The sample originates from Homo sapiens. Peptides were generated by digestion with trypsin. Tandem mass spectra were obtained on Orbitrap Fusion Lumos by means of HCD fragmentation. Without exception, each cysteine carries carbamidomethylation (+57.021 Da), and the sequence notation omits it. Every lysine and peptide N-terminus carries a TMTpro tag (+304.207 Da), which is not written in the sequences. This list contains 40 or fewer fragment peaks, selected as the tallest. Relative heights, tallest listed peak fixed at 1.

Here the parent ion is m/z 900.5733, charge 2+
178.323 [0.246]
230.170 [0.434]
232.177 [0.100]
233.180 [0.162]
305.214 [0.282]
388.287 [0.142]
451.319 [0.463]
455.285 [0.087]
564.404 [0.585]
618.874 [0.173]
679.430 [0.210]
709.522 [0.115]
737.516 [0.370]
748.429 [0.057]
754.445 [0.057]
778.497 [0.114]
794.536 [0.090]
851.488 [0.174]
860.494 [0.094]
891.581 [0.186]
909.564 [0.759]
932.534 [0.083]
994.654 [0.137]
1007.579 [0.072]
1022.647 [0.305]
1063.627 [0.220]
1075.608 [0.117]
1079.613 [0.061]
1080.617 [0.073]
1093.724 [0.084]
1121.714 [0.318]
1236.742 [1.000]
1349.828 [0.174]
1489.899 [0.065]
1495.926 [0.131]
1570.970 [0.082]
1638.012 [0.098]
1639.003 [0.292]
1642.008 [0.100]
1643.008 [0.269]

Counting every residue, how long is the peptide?
Residues: 8.

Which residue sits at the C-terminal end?
That is lysine (K).

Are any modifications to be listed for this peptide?
None.

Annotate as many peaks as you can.
ion	m/z
y1	451.319
y2	564.404
y3	679.430
y4	778.497
y5	891.581
y7	1063.627
b1	737.516
b2	794.536
b3	909.564
b4	1022.647
b5	1121.714
b6	1236.742
b6(2+)	618.874
b7	1349.828
a1	709.522
a4	994.654
a5	1093.724
whole tag	305.214

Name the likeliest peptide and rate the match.
KGDIVDIK
Probability: 0.99